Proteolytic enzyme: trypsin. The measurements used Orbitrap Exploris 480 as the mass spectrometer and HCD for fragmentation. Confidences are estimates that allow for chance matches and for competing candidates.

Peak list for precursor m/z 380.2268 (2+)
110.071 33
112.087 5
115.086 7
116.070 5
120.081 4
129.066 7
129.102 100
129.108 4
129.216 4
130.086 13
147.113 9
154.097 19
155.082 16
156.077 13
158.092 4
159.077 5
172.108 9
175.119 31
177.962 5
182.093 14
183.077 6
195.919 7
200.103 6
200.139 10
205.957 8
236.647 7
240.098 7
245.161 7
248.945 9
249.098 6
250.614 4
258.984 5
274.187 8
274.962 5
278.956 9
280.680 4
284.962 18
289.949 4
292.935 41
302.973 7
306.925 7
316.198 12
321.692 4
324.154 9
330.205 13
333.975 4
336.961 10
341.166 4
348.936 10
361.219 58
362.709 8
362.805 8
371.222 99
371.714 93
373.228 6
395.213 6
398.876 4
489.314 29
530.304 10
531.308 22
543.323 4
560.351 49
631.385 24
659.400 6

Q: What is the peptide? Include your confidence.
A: QAAKSVR
ID confidence: confident, 99%

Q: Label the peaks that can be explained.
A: 371.222 precursor-H2O++; 371.714 precursor-NH3++; 361.219 y3; 560.351 y5; 175.119 y1; 489.314 y4; 631.385 y6; 182.093 b2-H2O; 316.198 y6++; 200.139 internal AK; 172.108 a2; 274.187 y2; 245.161 y4++; 236.647 y4-NH3++; 200.103 b2; 183.077 b2-NH3; 112.087 imm. R-NH3; 280.680 y5++; 543.323 y5-NH3; 158.092 y1-NH3

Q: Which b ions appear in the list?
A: b2.

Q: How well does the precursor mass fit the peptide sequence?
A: Theory gives m/z 380.2272; the error is then -1.1 ppm.

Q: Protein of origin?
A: Napin-1A (P24565, Brassica napus), residues 63 to 69 (not unique: other genes encoding it, 3).